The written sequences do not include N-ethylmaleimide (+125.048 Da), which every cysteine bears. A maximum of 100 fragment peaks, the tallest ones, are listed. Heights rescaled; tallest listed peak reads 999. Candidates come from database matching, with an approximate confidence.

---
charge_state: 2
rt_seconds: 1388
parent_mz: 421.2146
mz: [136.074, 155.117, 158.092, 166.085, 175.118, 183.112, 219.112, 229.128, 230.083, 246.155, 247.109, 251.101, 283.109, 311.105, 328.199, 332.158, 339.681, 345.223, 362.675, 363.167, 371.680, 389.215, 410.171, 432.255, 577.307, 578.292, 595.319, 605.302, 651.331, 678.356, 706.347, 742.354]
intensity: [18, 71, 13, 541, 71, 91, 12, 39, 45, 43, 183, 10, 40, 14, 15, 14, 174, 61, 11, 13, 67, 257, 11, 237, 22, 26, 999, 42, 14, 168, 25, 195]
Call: VM[+15.9949]YSVAR (confidence 99%)
Mass error: -2.1 ppm; Cleavages seen: 6 of 6; Order not shown by the fragments: none
Peak annotations: 136.074 = imm(Y), 158.092 = y1-NH3, 175.118 = y1, 183.112 = b2-CH4SO, 229.128 = y2-NH3, 246.155 = y2, 247.109 = b2, 251.101 = YS internal, 283.109 = M[+15.9949]Y-CO internal, 311.105 = M[+15.9949]Y internal, 328.199 = y3-NH3, 339.681 = y6-CH4SO²⁺, 345.223 = y3, 362.675 = y6-H2O²⁺, 363.167 = y6-NH3²⁺, 371.680 = y6²⁺, 389.215 = precursor-CH4SO²⁺, 410.171 = b3, 432.255 = y4, 577.307 = y5-H2O, 578.292 = y5-NH3, 595.319 = y5, 678.356 = y6-CH4SO, 742.354 = y6

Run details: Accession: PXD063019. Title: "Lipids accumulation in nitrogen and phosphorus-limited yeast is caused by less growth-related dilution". The study covers Yarrowia lipolytica and Rhodotorula toruloides. Conditions of this sample: strain: IFO0880; material: cells; method: label-free data-dependent acquisition, Orbitrap Fusion Lumos. Enzyme used for proteolysis: trypsin. MS2 fragmentation method: HCD.